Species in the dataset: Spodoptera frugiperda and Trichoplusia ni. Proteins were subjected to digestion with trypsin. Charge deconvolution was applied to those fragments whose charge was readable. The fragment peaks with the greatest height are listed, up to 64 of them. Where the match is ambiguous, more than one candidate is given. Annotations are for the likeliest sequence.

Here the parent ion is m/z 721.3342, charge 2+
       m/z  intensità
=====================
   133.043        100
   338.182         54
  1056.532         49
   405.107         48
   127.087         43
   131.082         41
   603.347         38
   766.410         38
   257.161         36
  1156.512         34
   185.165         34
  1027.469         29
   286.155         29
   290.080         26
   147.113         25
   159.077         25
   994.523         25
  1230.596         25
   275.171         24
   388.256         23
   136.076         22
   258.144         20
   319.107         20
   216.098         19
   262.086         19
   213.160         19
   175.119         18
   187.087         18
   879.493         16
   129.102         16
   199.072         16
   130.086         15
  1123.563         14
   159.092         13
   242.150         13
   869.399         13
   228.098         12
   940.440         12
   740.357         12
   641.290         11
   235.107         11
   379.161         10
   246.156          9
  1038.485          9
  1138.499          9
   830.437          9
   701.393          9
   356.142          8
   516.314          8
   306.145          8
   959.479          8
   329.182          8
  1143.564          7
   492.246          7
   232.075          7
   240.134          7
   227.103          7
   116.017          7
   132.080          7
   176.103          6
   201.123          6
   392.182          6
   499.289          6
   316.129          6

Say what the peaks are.
ion	m/z
y1	175.119
y2	338.182
y5	641.290
y6	740.357
y7	869.399
y8	940.440
y9	1027.469
y10	1156.512
b2	286.155
y10-H2O	1138.499
Imm-Y	136.076
Imm-W	159.092

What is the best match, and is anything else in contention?
VWESAEVTSDYR
P(correct): 0.99